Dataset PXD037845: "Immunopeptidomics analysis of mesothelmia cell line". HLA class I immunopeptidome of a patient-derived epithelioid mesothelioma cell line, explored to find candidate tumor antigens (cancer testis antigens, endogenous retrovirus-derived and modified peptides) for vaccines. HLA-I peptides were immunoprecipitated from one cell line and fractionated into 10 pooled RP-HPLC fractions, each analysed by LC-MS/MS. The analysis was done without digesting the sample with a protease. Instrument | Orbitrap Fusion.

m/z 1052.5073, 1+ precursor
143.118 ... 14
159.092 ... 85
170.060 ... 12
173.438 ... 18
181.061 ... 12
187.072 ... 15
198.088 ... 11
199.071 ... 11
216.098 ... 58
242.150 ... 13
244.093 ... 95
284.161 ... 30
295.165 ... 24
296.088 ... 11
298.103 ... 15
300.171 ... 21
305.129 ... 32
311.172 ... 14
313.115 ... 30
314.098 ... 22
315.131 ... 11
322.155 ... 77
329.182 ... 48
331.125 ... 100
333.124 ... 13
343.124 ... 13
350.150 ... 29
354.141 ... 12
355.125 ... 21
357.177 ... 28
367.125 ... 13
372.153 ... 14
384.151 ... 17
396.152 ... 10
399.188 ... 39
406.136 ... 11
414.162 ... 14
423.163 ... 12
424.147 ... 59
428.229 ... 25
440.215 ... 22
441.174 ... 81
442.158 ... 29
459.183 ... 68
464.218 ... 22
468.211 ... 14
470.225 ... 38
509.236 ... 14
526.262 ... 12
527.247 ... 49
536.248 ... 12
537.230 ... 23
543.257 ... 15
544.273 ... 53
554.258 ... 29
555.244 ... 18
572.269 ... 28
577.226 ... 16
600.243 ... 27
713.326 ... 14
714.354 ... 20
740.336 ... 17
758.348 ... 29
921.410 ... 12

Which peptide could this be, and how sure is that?
1. SQDAGIWYL 99%

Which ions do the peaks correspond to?
295.17 [y2], 216.10 [b2], 331.13 [b3], 459.18 [b5], 572.27 [b6], 758.35 [b7], 921.41 [b8], 384.15 [b4-H2O], 441.17 [b5-H2O], 442.16 [b5-NH3], 554.26 [b6-H2O], 555.24 [b6-NH3], 740.34 [b7-H2O], 544.27 [a6], 242.15 [int(AGI)], 244.09 [int(DAG)], 315.13 [int(QDA)], 357.18 [int(DAGI)], 372.15 [int(QDAG)], 428.23 [int(AGIW)], 159.09 [immonium W]